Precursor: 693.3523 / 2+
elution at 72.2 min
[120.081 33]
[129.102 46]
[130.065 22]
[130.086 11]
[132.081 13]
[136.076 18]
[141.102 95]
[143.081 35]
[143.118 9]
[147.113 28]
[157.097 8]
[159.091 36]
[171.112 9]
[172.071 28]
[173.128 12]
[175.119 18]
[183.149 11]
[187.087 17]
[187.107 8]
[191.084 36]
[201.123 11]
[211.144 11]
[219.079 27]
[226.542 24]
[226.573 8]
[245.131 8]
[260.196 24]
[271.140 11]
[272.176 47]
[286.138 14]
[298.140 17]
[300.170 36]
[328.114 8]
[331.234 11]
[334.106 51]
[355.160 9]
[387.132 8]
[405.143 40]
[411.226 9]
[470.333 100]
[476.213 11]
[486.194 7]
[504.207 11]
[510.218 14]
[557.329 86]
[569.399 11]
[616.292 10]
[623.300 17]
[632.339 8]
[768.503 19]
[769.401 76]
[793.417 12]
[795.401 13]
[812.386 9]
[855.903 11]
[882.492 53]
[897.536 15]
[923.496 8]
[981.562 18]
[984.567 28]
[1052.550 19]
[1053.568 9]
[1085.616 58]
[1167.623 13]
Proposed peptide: SMDAVLPDPEALK, 99%
Modified residues: none
Calculated monoisotopic mass: 1384.6908 Da
Error: -0.6 ppm
Intensity explained: 41%
Bond coverage: 9 of 12
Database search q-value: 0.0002
Precursor neutral mass: 1384.690 Da
Explained peaks: y1-H2O at 129.102; y1-NH3 at 130.086; y1 at 147.113; a2 at 191.084; b2 at 219.079; y2 at 260.196; DAV internal at 286.138; PEA internal at 298.140; y3 at 331.234; b3 at 334.106; b4-H2O at 387.132; b4 at 405.143; PEAL internal at 411.226; a5 at 476.213; b5 at 504.207; PDPEA internal at 510.218; y5 at 557.329; PDPEAL internal at 623.300; y7 at 769.401; y8 at 882.492; y9 at 981.562; y11 at 1167.623
Apparently also in the isolation window: GNVVSPDDMIEKYGADTLR (3+), giving b2 at 172.071; y1 at 175.119; b3 at 271.140; y6 at 632.339; y7 at 795.401; y8 at 923.496

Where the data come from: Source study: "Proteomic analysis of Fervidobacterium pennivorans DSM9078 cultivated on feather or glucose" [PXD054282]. Sampled organism(s): Fervidobacterium pennivorans DSM 9078. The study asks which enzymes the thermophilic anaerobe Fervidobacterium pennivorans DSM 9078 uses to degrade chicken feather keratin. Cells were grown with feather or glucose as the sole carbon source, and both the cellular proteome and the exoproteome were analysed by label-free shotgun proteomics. Recorded for this sample: strain: DSM 9078; genome: CP003260. The protease used was trypsin. Spectrometer: Orbitrap Exploris 480.